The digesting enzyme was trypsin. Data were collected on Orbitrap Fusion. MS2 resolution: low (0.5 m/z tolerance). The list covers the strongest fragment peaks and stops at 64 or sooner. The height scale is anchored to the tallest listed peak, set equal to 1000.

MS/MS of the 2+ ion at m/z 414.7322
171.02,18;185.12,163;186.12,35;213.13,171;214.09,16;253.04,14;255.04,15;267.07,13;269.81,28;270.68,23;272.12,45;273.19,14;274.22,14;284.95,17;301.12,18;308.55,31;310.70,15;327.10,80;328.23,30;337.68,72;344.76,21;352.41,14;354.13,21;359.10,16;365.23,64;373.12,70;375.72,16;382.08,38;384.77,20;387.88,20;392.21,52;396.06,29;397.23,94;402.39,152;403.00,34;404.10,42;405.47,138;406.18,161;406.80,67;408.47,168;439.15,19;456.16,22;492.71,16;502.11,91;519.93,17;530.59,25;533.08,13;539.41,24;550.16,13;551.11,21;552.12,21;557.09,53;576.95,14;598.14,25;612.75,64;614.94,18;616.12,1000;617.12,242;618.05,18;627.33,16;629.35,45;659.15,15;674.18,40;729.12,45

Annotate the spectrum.
616.12 is y5; 617.12 is y5 isotope; 213.13 is b2; 185.12 is a2; 405.47 is precursor-H2O++; 502.11 is y4; 327.10 is b3; 373.12 is y3; 557.09 is b5; 272.12 is y2; 598.14 is y5-H2O; 456.16 is b4

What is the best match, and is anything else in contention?
VINETPR (firm)